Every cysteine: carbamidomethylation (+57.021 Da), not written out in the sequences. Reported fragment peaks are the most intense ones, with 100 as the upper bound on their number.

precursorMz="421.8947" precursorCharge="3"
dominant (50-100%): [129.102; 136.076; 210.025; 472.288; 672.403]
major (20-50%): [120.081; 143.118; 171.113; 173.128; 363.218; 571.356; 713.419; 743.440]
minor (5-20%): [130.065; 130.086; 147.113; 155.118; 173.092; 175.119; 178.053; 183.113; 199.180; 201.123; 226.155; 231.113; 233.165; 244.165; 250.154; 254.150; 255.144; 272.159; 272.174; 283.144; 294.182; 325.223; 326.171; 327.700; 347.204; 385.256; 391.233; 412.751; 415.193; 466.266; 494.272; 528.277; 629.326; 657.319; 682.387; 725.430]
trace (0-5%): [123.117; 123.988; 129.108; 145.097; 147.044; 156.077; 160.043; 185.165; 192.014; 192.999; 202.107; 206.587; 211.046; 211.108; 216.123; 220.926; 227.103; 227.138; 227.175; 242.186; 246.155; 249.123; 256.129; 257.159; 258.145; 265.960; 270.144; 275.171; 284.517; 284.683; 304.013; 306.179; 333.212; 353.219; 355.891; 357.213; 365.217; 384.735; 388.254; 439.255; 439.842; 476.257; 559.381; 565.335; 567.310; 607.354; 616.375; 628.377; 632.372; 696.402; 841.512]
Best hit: REELEIFTAR
Confidence in the match: 90%
Other contenders: n/a
Modified residues: none
Explained intensity: 11%
Bond coverage: 7 of 9
Protein: Glycoprotein hormone alpha-2 (GPHA2, Q96T91)
Protein positions: 108-117
Species: Homo sapiens
Neutral mass: 1262.662 Da
What each peak is:
120.081: imm. F
175.119: y1+
246.155: y2+
256.129: b4-NH3++
347.204: y3+
415.193: b3+
476.257: y4-H2O+
494.272: y4+
528.277: b4+
607.354: y5+
629.326: a5+
657.319: b5+
Likely interfering peptide: VATVSLPR, charge 2, m/z 421.76; its peaks: b2+ 171.113, b3+ 272.159, y2+ 272.174, y3+ 385.256, y4+ 472.288, y5+ 571.356, y6+ 672.403, y7+ 743.440

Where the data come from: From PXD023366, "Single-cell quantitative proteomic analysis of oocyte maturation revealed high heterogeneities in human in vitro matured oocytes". Taxonomy: Homo sapiens. Sample conditions: material: oocyte (single cell); time: germinal vesicle stage; treatment: none (immature). Enzymatic digestion was performed using trypsin. Precursors were fragmented using HCD; instrument: Q Exactive HF.